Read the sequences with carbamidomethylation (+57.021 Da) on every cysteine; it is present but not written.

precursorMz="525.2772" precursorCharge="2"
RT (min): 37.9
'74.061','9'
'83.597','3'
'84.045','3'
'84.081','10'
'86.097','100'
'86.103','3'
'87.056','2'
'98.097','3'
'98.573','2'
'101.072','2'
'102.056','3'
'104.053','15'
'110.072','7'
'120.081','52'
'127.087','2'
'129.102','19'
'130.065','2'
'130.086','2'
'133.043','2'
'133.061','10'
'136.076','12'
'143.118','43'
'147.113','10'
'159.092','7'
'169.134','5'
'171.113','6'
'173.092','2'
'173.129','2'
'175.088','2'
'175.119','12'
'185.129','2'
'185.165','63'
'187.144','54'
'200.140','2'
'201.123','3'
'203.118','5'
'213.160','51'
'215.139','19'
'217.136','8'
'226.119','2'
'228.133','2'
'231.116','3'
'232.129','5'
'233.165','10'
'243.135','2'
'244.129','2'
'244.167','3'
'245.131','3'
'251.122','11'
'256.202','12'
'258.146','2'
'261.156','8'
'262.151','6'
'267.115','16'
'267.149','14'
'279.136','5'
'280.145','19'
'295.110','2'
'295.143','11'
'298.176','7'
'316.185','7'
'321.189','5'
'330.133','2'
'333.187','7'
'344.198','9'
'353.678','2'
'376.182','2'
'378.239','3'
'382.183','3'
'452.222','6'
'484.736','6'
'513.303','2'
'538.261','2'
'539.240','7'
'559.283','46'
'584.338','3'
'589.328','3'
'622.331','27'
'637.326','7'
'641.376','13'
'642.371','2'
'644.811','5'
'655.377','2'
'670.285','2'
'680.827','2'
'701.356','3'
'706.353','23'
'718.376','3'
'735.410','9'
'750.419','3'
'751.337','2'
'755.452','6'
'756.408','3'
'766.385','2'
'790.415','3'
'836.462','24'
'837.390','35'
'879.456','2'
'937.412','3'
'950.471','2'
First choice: VLMFPEGTR
Match confidence: 99%
Chemical formula: C47H76N12O13S
Calculated mass: 1048.5376 Da
Mass error: +2.2 ppm
Explained intensity: 46%
Interpreted peaks: immonium T at 74.061; immonium E-H2O at 84.045; immonium L/I at 86.097; immonium E at 102.056; immonium M at 104.053; immonium F at 120.081; y1 at 175.119; a2 at 185.165; b2 at 213.160; int. LM-CO at 217.136; int. LM at 245.131; y5^2 at 280.145; y3 at 333.187; b3 at 344.198; y6^2 at 353.678; y5 at 559.283; y6 at 706.353; y7 at 837.390; y8 at 950.471

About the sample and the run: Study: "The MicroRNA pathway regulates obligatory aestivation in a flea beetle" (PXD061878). The origin of the sample is Psylliodes chrysocephalus. Sample details: material: whole body, adult females (pool of 4). Proteolysis was carried out with trypsin. The instrument was Q Exactive, and the fragmentation method was HCD.